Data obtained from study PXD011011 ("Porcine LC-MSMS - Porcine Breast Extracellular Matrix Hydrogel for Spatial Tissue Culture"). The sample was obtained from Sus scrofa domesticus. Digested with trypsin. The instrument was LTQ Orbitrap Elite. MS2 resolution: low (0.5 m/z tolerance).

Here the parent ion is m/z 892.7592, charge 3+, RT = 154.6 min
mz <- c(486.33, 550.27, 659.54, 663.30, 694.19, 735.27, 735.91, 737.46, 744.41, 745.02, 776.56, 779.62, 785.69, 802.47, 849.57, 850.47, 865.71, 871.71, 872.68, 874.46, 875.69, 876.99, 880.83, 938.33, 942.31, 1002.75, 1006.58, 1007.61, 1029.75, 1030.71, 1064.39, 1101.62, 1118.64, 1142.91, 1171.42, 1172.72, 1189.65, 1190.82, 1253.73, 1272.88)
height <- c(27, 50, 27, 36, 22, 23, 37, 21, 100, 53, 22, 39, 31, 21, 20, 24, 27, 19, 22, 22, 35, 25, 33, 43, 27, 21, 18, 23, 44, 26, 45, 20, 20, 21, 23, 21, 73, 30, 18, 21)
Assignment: STGDVNVEMNAAPGVDLTELLNNM[Oxidation]R 90%
Chemical formula: C109H182N32O42S2 | Error: +1.0 ppm | Cleavages seen: 10 of 24 | Peptide ends: one end was not made by the enzyme | Residues the ladder does not order: S1-V7, N10-A11, P13-D16, T18-E19, N22-R25
Peaks accounted for: 550.27 -> y4 | 663.30 -> y5 | 744.41 -> y13++ | 776.56 -> y6 | 779.62 -> b16++ | 802.47 -> b8 | 872.68 -> y16++ | 938.33 -> y17++ | 1002.75 -> y18++ | 1006.58 -> y8 | 1007.61 -> b20++ | 1064.39 -> b21++ | 1101.62 -> y9-H2O or b11-NH3 | 1118.64 -> b11 | 1189.65 -> b12 | 1190.82 -> b12 13C